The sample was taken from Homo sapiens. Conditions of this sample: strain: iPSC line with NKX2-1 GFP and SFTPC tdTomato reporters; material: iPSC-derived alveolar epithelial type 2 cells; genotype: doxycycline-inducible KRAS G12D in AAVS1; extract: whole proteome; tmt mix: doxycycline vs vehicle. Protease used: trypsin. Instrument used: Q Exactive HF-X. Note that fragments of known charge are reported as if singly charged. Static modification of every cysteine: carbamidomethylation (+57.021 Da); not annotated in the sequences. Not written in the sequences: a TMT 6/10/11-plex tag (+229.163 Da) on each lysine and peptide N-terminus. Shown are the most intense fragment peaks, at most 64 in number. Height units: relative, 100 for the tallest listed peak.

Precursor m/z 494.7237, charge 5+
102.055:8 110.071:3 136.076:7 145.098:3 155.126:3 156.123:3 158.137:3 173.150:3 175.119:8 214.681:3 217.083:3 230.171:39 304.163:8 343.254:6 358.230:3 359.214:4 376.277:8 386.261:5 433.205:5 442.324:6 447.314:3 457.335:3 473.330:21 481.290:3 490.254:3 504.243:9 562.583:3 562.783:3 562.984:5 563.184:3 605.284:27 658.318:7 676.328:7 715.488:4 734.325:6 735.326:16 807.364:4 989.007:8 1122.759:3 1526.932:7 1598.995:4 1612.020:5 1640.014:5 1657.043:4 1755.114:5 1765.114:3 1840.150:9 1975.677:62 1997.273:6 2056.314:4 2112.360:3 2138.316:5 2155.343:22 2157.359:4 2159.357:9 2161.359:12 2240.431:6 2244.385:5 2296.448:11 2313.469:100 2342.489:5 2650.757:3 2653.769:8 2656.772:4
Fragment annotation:
- y1, 376.277
- y2, 473.330
- y9, 1755.114
- y10, 2112.360
- b1, 358.230
- b2, 715.488
- b7, 1526.932
- b8, 1640.014
- b9, 1997.273
- a8, 1612.020
- Imm-E, 102.055
- intact tag, 230.171
Peptide: QKPKENNLKPK - highly likely
PTMs: only the fixed ones
Chemical formula: C98[13C]20H202N23[15N]5O27
Calculated monoisotopic mass: 2468.5817 Da
Error: +0.2 ppm
Explained intensity: 20%
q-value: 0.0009
Protein: Nucleolar protein 8 (NOL8, Q76FK4)
Protein positions: 559-569